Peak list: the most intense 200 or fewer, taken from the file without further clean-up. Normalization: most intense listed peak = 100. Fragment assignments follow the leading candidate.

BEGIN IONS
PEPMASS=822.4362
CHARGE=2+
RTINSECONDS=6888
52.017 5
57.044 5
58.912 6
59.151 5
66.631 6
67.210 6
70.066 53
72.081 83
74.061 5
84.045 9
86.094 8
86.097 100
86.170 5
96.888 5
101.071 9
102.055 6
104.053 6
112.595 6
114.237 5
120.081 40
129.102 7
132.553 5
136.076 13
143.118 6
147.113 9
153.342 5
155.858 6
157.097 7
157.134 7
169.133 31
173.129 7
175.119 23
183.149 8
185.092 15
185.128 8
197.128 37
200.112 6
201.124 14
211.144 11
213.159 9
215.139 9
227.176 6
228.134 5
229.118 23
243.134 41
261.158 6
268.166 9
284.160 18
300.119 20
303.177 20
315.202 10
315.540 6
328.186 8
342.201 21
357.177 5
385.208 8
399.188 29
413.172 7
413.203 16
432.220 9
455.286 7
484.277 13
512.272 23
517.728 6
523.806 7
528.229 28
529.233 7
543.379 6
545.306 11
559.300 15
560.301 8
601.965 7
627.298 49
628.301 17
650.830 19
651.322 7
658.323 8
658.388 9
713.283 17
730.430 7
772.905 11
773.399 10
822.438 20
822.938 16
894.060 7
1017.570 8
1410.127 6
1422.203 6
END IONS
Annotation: 175.119 y1, 303.177 y2, 432.220 y3, 545.306 y4, 658.388 y5, 1017.570 y8, 772.905 y13^2, 197.128 b2, 284.160 b3, 399.188 b4, 512.272 b5, 627.298 b6, 169.133 a2, 484.277 a5, 822.438 parent^2, 157.097 internal-PS-CO, 185.092 internal-PS, 201.124 internal-DL-CO, 215.139 internal-LE-CO, 227.176 internal-LL, 229.118 internal-DL, 243.134 internal-LE, 300.119 internal-PSD, 413.203 internal-PSDL, 528.229 internal-PSDLD, 70.066 immonium P, 72.081 immonium V, 84.045 immonium E-H2O, 86.097 immonium L/I, 101.071 immonium Q, 102.055 immonium E, 136.076 immonium Y, 529.233 internal-PSDLD M+1, 628.301 b6 M+1, 773.399 y13^2 M+1, 822.938 parent^2 M+1
Possible sequences: {"VPSDLDPVYLLEQR": "99%"}
Formula: C74H118N18O24 | Theoretical neutral mass: 1642.8566 Da | Error: +0.7 ppm | Share of listed intensity explained: 66% | Backbone bonds with an ion: 11 of 13 | Organism: Cryptococcus neoformans | Precursor neutral mass: 1642.858 Da

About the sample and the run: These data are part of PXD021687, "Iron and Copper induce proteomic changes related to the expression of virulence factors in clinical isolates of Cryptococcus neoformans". Material from Cryptococcus neoformans VNI was analysed. Experimental condition: strain: clinical isolate 2807 (VNI); material: cytoplasmic protein extract of yeast cells; medium: minimal medium. Proteins were digested with trypsin. For these measurements the instrument was Q Exactive HF.